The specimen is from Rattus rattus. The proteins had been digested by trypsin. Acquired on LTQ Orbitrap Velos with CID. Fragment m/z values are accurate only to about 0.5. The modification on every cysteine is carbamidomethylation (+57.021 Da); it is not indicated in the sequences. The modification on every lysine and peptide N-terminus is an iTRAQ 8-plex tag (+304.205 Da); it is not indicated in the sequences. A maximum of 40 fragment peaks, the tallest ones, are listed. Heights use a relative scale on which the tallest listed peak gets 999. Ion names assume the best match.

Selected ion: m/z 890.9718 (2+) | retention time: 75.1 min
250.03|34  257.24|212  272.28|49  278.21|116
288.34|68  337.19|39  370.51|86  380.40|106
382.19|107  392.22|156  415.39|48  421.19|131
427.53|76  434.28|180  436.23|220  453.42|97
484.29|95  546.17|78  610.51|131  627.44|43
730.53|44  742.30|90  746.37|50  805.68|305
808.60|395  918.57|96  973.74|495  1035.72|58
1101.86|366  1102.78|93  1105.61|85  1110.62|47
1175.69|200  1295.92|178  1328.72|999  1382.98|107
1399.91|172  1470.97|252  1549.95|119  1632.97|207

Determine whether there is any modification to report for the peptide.
None to report.

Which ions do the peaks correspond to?
y3 at 382.19, y4 at 453.42, y7 at 808.60, y9 at 1035.72, b1 at 434.28, b4 at 746.37, b6 at 973.74, b7 at 1101.86, b9 at 1328.72, b10 at 1399.91, b11 at 1470.97, y4-NH3 at 436.23, b10-NH3 at 1382.98, b7 M+1 at 1102.78

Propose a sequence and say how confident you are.
1. ELAQQVQQVAAEY: 99%

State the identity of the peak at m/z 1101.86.
The peak at m/z 1101.86 is the ion b7, which here means the first 7 residues (ELAQQVQ), charge 1+.

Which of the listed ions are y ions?
y3, y4, y7 and y9.

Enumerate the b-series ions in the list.
b1, b4, b6, b7, b9, b10 and b11.

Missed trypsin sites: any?
No missed cleavages.